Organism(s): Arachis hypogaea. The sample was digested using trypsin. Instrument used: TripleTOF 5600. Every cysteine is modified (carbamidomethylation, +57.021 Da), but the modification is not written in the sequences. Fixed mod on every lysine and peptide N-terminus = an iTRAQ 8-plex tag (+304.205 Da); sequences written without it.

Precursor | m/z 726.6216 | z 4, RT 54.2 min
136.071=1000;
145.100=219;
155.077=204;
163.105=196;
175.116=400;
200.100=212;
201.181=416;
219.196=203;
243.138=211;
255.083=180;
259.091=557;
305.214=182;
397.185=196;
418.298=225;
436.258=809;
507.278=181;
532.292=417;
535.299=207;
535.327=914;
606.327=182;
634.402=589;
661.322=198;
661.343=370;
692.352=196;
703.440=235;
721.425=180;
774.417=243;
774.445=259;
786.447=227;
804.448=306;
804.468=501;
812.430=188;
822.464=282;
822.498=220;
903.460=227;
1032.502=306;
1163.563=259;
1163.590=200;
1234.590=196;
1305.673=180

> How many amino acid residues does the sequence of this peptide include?
25 residues in total.

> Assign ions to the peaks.
y1	175.116
y4	532.292
y5	661.322
y6	774.417
y7	903.460
y8	1032.502
y9	1163.563
y10	1234.590
b1	436.258
b2	535.327
b3	634.402
b4	721.425
b5	822.464
b5-H2O	804.468
internal EL	243.138
cleaved tag	305.214

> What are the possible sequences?
MVVSTYQAASGAGAAAMEELEQQTR
Confidence: confident, 99%

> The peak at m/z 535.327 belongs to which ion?
What appears at m/z 535.327 is b2, namely the first 2 residues (MV), charge 1+.

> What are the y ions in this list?
y1, y4, y5, y6, y7, y8, y9 and y10.

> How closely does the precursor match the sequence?
Calc. m/z 726.6100, error +16.0 ppm.

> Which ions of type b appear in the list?
b1, b2, b3, b4 and b5.